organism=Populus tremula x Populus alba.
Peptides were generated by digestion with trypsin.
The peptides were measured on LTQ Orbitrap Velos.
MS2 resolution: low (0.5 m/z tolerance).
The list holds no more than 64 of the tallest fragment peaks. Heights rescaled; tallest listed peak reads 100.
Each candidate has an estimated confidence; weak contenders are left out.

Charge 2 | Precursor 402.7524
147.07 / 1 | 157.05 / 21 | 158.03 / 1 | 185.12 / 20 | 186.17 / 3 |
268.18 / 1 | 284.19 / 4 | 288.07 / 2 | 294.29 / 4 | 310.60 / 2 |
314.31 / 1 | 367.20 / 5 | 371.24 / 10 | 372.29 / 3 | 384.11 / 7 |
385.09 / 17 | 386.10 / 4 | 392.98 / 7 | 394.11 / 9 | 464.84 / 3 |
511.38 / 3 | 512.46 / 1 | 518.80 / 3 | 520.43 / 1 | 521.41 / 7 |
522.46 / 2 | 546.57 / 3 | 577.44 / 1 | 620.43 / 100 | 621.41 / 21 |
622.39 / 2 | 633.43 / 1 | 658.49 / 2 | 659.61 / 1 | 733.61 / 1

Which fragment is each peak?
- y_2 +FK, 294.29
- y_4 +NI, 521.41
- y_5 +V, 620.43
- y_6^2 +I, 367.20
- b_2 +AI, 185.12
- b_3 +V, 284.19
- b_5 +NI, 511.38
- a_2, 157.05
- parent-H2O^2, 394.11
- y_4 iso1, 522.46
- y_5 iso1, 621.41

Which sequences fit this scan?
AIVNIFK (very strong, 98%)

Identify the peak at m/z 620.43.
The ion y_5 accounts for m/z 620.43: the last 5 residues (VNIFK), charge 1+.

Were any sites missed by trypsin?
Missed sites: 0.

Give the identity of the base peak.
The peak at m/z 620.43 is y_5: the last 5 residues (VNIFK), charge 1+.

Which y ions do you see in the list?
y2, y4, y5 and y6.